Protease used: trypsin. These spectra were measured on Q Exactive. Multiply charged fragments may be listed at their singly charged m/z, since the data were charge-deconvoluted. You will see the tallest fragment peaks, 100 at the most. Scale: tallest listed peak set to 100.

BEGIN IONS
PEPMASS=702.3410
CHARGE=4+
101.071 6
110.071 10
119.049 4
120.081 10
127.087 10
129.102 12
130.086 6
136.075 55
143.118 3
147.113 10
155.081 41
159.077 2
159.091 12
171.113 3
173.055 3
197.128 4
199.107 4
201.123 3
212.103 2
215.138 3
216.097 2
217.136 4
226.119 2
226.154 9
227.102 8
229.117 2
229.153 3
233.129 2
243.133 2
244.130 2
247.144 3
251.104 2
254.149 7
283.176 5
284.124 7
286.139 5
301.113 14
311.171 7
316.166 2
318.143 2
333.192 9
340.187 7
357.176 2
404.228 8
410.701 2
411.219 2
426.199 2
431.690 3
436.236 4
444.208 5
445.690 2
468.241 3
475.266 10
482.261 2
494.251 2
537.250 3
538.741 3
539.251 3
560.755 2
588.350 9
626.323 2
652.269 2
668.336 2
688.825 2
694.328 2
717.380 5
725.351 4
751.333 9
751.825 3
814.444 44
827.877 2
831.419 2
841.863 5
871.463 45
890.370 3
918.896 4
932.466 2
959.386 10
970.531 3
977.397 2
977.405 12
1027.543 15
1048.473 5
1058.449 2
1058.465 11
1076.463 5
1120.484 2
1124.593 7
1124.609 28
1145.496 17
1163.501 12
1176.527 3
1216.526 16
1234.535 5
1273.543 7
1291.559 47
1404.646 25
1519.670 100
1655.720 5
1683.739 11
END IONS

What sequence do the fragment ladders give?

The precursor at m/z 702.3410, charge 4+, has a neutral mass of 2805.335 Da.

y series, C-terminal residue first, counted from water plus a proton (19.018):
y1 147.113: +128.095 = K
y2 333.192: +186.079 = W
y3 404.228: +71.036 = A
y4 475.266: +71.038 = A
y5 588.350: +113.084 = L/I
y6 717.380: +129.030 = E
y7 814.444: +97.064 = P
y8 871.463: +57.019 = G
y9 970.531: +99.068 = V
y10 1027.543: +57.012 = G
y11 1124.609: +97.066 = P
Mass difference, last y ion to MH+: 1681.73 = a stretch of undetermined residues

Reading from the N-terminal end, the b series starts at a proton (1.007):
b2 173.055: +172.048 = a gap, perhaps D + G
b3 301.113: +128.058 = Q
b(n) 652.269: +351.156 = a stretch of undetermined residues
b(n) 890.370: +238.101 = a gap, perhaps H + T
b(n) 977.405: +87.035 = S
b(n) 1076.463: +99.058 = V
b(n) 1163.501: +87.038 = S
b(n) 1234.535: +71.034 = A
b(n) 1291.559: +57.024 = G
b(n) 1404.646: +113.087 = L/I
b(n) 1519.670: +115.024 = D

Across the two ladders, b 1519.670 to the complement of y 1124.609: 163.07 = Y

Combined: <gap 172.048>Q<gap 351.156><gap 238.101>SVSAGLDYPGVGPELAAWK. These steps give only the mass of each gap. Leu and Ile weigh the same, so both are written L.

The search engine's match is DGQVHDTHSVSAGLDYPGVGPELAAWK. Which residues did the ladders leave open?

Gap 172.048 -> DG (172.048)
Gap 351.156 -> VHD (351.154)
Gap 238.101 -> TH (238.107)
Calculated mass 2805.336 Da; observed 2805.335 Da.

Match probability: 99%
Fragment ions:
imm. Q: 101.071
imm. H: 110.071
internal PG-CO: 127.087
y1-H2O: 129.102
y1-NH3: 130.086
imm. Y: 136.075
internal GL-CO: 143.118
y1: 147.113
internal PG: 155.081
internal SA: 159.077
imm. W: 159.091
internal GL: 171.113
b2: 173.055
internal PE-CO: 199.107
internal LD-CO: 201.123
internal EL-CO: 215.138
internal SAG: 216.097
internal PE: 227.102
internal LD: 229.117
internal EL: 243.133
internal PGV: 254.149
internal GPE: 284.124
internal GLD: 286.139
b3: 301.113
internal PGVG: 311.171
y2-NH3: 316.166
internal YPG: 318.143
y2: 333.192
internal PEL: 340.187
internal AGLD: 357.176
y3: 404.228
internal PELA: 411.219
y8++: 436.236
b8++: 445.690
y4: 475.266
internal PELAA: 482.261
b10++: 538.741
y5: 588.350
b6: 652.269
internal PELAAW: 668.336
y6: 717.380
b15-H2O++: 751.333
b15-NH3++: 751.825
y7: 814.444
b16++: 841.863
y8: 871.463
b8: 890.370
b18++: 918.896
b9-H2O: 959.386
y9: 970.531
b9: 977.405
y10: 1027.543
a10: 1048.473
b10-H2O: 1058.465
b10: 1076.463
y11: 1124.609
b11-H2O: 1145.496
b11: 1163.501
b12-H2O: 1216.526
b12: 1234.535
b13-H2O: 1273.543
b13: 1291.559
b14: 1404.646
b15: 1519.670